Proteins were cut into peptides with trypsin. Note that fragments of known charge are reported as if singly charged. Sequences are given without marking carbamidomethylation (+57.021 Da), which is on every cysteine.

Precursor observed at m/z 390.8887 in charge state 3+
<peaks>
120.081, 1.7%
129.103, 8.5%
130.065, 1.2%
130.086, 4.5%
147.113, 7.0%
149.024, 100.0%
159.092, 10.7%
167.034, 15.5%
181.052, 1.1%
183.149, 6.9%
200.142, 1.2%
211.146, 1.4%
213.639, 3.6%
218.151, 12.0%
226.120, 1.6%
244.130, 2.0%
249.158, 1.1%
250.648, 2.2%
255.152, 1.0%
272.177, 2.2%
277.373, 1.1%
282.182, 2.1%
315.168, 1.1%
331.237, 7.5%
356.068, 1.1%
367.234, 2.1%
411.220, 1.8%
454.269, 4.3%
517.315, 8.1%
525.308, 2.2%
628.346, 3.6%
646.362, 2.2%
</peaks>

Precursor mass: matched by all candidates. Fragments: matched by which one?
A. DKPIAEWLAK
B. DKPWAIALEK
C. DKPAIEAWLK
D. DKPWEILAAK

Answer A: DKPIAEWLAK.

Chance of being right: 0.99
Peak labels: 147.113 = y1, 218.151 = y2, 331.237 = y3, 517.315 = y4, 646.362 = y5, 244.130 = b2, 454.269 = b4, 525.308 = b5, 129.103 = y1-18, 130.086 = y1-17, 200.142 = y2-18, 250.648 = y4-17^2, 628.346 = y5-18, 315.168 = y5-17^2, 226.120 = b2-18, 282.182 = int PIA, 159.092 = immonium W